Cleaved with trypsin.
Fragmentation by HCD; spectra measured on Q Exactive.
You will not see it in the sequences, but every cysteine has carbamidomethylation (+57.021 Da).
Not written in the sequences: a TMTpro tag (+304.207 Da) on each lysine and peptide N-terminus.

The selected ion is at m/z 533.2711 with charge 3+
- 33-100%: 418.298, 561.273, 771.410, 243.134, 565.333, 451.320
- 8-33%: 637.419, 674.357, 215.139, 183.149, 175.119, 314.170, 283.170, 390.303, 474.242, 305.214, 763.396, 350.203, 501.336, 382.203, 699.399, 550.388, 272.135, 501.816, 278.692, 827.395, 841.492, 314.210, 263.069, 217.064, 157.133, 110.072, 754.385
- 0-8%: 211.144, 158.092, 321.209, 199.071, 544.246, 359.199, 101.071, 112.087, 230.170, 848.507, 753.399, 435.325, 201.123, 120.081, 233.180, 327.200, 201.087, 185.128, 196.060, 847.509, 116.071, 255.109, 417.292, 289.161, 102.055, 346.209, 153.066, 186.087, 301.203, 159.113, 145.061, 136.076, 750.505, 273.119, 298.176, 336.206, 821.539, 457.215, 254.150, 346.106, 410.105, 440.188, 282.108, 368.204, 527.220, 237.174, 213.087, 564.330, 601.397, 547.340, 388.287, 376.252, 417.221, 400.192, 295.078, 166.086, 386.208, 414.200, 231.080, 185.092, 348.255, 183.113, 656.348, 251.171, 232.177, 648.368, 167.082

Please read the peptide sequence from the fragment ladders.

Charge 3+ and m/z 533.2711 put the neutral mass of the precursor at 1596.791 Da.

Beginning at water plus a proton (19.018), read the y ions from the C-terminus:
y1 175.119: +156.101 = R
y2 289.161: +114.042 = N
y3 417.221: +128.060 = Q
y4 474.242: +57.021 = G
y5 561.273: +87.031 = S
y6 674.357: +113.084 = L/I
y7 771.410: +97.053 = P
Difference between MH+ and the last y ion: 826.39 = a gap, not read here

b ladder, read from the N-terminal end, beginning with a proton (1.007):
b1 418.298: +417.291 = L/I with the terminal +304.21
b2 565.333: +147.035 = M(+15.99)
b4 827.395: +262.062 = possibly D + M(+15.99), or M + M (order not shown)

Sequence with mass gaps: LM[Oxidation][gap 262.062]PLSGQNR. L is written for L/I.

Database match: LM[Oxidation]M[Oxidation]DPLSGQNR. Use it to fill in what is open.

M[Oxidation]D accounts for the 262.062 gap (calc. 262.062).
The peptide's calculated mass is 1596.792 Da.

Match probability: 99%
Interpreted peaks:
101.07  immonium Q
112.09  immonium R-NH3
145.06  int SG
158.09  y1-NH3
175.12  y1
183.11  int LS-H2O
183.15  int PL-CO
185.09  int DP-CO
186.09  int GQ
201.12  int LS
211.14  int PL
213.09  int DP
255.11  int SGQ-H2O
263.07  int M[Oxidation]D
272.14  y2-NH3
273.12  int SGQ
289.16  y2
295.08  int M[Oxidation]M[Oxidation]
298.18  int PLS
305.21  whole tag
386.21  y7++
390.30  a1
400.19  y3-NH3
410.11  int M[Oxidation]M[Oxidation]D
417.22  y3
418.30  b1
457.22  y4-NH3
474.24  y4
501.34  b2-CH4SO
544.25  y5-NH3
561.27  y5
565.33  b2
648.37  b3-CH4SO
656.35  y6-H2O
674.36  y6
753.40  y7-H2O
754.39  y7-NH3
763.40  b4-CH4SO
771.41  y7
827.40  b4